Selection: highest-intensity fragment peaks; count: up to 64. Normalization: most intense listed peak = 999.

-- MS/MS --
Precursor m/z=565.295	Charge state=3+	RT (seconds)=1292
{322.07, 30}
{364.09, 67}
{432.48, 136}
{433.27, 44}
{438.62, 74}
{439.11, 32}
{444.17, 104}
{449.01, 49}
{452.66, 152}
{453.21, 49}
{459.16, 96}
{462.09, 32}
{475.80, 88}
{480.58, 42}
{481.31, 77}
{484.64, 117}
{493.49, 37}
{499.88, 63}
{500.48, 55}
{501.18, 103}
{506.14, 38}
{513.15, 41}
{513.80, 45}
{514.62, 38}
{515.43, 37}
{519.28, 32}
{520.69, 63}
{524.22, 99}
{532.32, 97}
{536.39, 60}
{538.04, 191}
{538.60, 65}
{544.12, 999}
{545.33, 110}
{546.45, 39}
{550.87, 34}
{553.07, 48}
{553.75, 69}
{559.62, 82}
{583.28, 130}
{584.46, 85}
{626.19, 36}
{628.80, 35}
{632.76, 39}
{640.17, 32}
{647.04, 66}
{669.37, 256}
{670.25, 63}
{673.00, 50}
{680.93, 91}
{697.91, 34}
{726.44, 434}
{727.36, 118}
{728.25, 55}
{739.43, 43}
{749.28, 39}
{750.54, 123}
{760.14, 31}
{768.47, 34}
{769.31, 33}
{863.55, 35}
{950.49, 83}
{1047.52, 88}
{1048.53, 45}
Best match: RM[+15.9949]NTKPSHGPIHFR (confident, 99%)
Modifications: oxidation on M2
Chemical formula: C73H116N26O19S
Calculated mass: 1692.8631 Da
Intensity explained: 31%
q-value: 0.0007
Order not shown by the fragments: R1-T4, P10-I11, H12-R14
What each peak is: 432.48 [y_7++], 459.16 [y_3], 475.80 [y_8++ or b_8-H2O++], 484.64 [b_8++], 501.18 [b_4-H2O], 519.28 [b_4], 524.22 [y_9++], 559.62 [precursor-H2O+++], 669.37 [y_5], 670.25 [y_5 M+1], 726.44 [y_6], 863.55 [y_7], 950.49 [y_8], 1047.52 [y_9], 1048.53 [y_9 M+1]

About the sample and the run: Species of origin: Arabidopsis thaliana. Peptides were produced with trypsin as the protease. MS instrument: Orbitrap Fusion | fragmentation: HCD. The fragment scans are low resolution (about ±0.5 m/z).